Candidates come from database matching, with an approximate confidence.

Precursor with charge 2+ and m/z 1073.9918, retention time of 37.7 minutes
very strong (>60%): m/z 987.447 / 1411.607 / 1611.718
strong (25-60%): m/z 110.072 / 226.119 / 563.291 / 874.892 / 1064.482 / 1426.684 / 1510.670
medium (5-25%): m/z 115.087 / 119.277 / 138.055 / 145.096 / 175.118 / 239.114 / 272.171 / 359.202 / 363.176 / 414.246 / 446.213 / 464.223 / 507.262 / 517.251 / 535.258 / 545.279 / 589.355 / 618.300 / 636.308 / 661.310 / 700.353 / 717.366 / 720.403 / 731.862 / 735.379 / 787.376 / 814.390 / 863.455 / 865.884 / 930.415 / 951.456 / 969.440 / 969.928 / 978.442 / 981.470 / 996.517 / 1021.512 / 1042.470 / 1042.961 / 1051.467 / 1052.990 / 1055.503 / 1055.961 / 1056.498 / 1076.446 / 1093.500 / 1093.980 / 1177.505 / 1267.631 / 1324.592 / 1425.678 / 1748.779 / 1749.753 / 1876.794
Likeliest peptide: ATPQHTVSFTC[+57.0215]ESHGFSPR as its M+1 isotope
ID confidence: 0.90
Close rivals: none
Explained intensity: 72%; Neutral mass: 2145.969 Da (M+1 peak); Stretches of unproven order: A1-T2, P3-Q4, S8-F9, C11-E12, G15-F16
Labelled peaks: immonium H at 110.07, a2 at 145.10, y1 at 175.12, int. PQ at 226.12, int. HT at 239.11, y2 at 272.17, y3 at 359.20, int. PQH at 363.18, int. TPQH at 464.22, b5-H2O at 517.25, b5 at 535.26, y5-H2O at 545.28, y5 at 563.29, b6-H2O at 618.30, b6 at 636.31, y6 at 700.35, b7-H2O at 717.37, b7 at 735.38, y7 at 787.38, y15-H2O^2 at 865.88, y15^2 at 874.89, y16-NH3^2 at 930.42, b9-H2O at 951.46, y17-H2O^2 at 978.44, y17^2 at 987.45, p-H2O^2 at 1064.48, y9 at 1076.45, y10 at 1177.51, y12 at 1411.61, y13 at 1510.67, y14 at 1611.72, y15 at 1748.78

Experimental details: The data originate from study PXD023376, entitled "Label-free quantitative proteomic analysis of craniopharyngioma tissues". The sample analysed here came from Homo sapiens. Conditions of this sample: material: tumor tissue; clinical group: adamantinomatous craniopharyngioma. The proteins underwent trypsin digestion. Mass spectrometer: Q Exactive Plus. Fragmentation method: HCD.